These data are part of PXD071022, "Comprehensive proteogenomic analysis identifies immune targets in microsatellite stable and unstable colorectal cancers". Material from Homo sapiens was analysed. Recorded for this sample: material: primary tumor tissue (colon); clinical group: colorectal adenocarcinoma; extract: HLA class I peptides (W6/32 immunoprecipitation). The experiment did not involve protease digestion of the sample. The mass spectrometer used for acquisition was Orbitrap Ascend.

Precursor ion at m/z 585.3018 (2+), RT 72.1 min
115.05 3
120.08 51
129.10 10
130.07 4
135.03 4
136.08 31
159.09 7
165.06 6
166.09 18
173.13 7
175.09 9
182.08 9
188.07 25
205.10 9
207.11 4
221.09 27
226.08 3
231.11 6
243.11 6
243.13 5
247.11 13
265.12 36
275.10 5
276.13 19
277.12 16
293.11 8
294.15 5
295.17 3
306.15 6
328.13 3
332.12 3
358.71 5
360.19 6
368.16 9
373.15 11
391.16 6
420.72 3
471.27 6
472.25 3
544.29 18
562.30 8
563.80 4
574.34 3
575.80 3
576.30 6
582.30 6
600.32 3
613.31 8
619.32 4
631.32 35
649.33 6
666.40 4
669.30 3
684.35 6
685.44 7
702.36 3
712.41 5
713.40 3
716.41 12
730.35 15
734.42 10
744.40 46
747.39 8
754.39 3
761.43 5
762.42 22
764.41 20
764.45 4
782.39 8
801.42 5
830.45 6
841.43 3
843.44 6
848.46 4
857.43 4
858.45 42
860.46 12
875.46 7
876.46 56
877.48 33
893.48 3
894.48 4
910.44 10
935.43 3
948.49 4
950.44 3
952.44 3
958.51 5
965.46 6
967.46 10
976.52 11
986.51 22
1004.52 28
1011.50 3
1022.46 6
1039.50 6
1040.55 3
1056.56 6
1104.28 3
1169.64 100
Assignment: EYIRSLNQF [0.99]
Modifications: none
Formula: C53H80N14O16
Calculated mass: 1168.5877 Da
Intensity explained: 51%
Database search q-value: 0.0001
Organism: Homo sapiens
Peak assignments: y1+ 166.09, y2+ 294.15, y6+ 764.41, y8+ 1040.55, b2+ 293.11, b4+ 562.30, b5+ 649.33, b6+ 762.42, b7+ 876.46, b8+ 1004.52, y2-H2O+ 276.13, y2-NH3+ 277.12, y3-NH3+ 391.16, y6-NH3+ 747.39, y7-NH3+ 860.46, b2-H2O+ 275.10, b4-H2O+ 544.29, b5-H2O+ 631.32, b6-H2O+ 744.40, b7-H2O+ 858.45, b8-H2O+ 986.51, a2+ 265.12, a6+ 734.42, a7+ 848.46, a8+ 976.52, p-H2O++ 576.30, int(NQ) 243.11, int(RSLN) 471.27, imm F 120.08, imm Y 136.08